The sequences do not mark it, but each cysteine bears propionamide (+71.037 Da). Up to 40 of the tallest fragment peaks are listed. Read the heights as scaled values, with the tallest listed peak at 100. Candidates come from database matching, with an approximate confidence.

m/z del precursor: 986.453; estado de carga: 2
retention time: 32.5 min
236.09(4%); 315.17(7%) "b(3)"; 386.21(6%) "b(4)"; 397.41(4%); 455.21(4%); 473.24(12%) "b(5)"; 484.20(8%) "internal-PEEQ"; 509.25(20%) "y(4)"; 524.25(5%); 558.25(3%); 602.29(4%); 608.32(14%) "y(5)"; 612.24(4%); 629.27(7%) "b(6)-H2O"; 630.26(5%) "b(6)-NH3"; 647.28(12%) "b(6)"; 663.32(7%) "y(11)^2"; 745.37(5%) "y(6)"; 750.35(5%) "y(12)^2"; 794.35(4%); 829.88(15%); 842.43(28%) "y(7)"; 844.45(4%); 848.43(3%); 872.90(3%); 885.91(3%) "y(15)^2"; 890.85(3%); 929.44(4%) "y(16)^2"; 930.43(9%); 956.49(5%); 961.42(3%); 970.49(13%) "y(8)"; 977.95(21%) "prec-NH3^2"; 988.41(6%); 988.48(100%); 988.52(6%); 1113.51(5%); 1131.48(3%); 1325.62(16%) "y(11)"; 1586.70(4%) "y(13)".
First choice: NSIASCPEEQPHVGNYR
Reliability: 99%
Other possibilities: none
Chemical formula: C82H126N26O29S
Calculated monoisotopic mass: 1970.8905 Da
Intensity explained: 50%
Backbone bonds with an ion: 11 of 16
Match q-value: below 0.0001
Organism: Homo sapiens
Neutral mass: 1970.891 Da
Order not shown by the fragments: P7-E9, G14-R17

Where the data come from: Sample: Homo sapiens. Conditions of this sample: material: cerebral cortex; clinical group: chronic traumatic encephalopathy; extract: sarkosyl-insoluble fraction. Digestion enzyme: trypsin. Instrument = timsTOF Pro.